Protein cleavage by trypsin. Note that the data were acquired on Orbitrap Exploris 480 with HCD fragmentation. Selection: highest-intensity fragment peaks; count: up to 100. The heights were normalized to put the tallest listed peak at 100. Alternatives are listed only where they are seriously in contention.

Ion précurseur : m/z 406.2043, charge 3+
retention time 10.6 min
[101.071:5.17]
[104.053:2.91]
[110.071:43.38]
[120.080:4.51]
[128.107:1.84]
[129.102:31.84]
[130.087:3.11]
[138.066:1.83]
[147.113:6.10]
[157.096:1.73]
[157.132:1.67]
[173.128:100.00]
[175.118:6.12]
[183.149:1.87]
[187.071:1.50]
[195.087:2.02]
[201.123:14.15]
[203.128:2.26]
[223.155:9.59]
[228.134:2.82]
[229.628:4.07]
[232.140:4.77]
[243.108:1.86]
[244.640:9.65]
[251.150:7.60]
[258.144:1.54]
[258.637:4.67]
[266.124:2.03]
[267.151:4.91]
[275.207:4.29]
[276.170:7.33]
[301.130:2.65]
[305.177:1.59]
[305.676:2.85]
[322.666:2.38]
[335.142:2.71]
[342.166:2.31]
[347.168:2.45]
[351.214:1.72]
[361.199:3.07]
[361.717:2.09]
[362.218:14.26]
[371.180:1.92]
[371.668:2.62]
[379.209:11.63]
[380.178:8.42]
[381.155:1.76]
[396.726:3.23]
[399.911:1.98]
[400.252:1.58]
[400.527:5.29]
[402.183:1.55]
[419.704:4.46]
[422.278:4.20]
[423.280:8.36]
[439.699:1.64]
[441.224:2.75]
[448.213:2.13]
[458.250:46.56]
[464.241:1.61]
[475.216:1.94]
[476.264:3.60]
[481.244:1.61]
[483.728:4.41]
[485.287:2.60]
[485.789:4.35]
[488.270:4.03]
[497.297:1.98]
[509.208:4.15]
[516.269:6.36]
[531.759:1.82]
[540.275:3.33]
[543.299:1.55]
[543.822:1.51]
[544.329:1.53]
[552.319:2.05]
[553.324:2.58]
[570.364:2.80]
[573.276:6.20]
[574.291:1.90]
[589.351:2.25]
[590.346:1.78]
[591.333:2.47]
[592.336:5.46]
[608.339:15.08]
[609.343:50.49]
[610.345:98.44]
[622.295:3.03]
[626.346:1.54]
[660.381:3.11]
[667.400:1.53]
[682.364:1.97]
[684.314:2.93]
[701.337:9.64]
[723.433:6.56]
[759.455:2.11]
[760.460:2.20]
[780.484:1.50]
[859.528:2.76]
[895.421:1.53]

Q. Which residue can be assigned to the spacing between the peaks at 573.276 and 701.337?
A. The gap equals 128.061 and corresponds to glutamine (Q), which has a residue mass of 128.059.

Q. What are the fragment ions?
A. y1+ +R = 175.118, y2+ +W = 361.199, y3+ +P = 458.250, y3++ = 229.628, y4+ +D = 573.276, y5+ +Q = 701.337, y6++ +H = 419.704, y7+ +G = 895.421, y7++ = 448.213, y8++ +A = 483.728, y9++ +L = 540.275, b2+ +HL = 251.150, b4+ +AG = 379.209, b5+ +H = 516.269, b5++ = 258.637, b6++ +Q = 322.666, b7++ +D = 380.178, y3-NH3+ = 441.224, y5-NH3+ = 684.314, y5-H2O++ = 342.166, y7-NH3++ = 439.699, y8-NH3++ = 475.216, y9-NH3++ = 531.759, b7-H2O++ = 371.180, b7-NH3++ = 371.668, a2+ = 223.155, a4+ = 351.214, a5+ = 488.270, precursor-NH3+++ = 400.527, int AGH = 266.124, int HQD = 381.155, imm. Q = 101.071, imm. H = 110.071

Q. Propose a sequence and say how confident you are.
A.
1. HLAGHQDPWR (high, 99%)

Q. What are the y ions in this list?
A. y1, y2, y3, y4, y5, y6, y7, y8 and y9.

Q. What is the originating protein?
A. 3'-5' exonuclease (Amuc_0573, B2UPD3), residues 189 to 198.

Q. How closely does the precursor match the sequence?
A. The deviation from the calculated m/z of 406.2039 is +1.1 ppm.